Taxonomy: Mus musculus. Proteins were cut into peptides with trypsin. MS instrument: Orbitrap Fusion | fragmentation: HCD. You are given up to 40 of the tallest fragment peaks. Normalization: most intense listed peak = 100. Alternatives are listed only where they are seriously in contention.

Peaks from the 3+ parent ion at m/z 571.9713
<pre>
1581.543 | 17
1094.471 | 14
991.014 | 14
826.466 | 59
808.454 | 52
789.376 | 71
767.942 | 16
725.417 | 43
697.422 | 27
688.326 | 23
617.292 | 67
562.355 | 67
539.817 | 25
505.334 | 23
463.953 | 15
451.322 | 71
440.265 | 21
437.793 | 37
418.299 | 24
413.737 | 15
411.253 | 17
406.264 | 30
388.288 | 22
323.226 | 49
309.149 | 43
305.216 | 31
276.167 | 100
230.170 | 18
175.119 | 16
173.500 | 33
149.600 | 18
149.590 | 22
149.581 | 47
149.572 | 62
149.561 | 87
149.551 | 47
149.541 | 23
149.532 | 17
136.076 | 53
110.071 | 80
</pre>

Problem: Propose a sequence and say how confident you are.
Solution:
- [TMTpro]-TVGYTVTAPEDTR 0.99

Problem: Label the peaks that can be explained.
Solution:
* 136.076 = Imm-Y
* 175.119 = y1
* 276.167 = y2
* 305.216 = intact tag
* 309.149 = y5^2+
* 406.264 = b1
* 505.334 = b2
* 562.355 = b3
* 617.292 = y5
* 688.326 = y6
* 697.422 = a4
* 725.417 = b4
* 789.376 = y7
* 808.454 = b5-18
* 826.466 = b5

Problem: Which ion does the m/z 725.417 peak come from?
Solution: m/z 725.417 is b4: the first 4 residues (TVGY), charge 1+.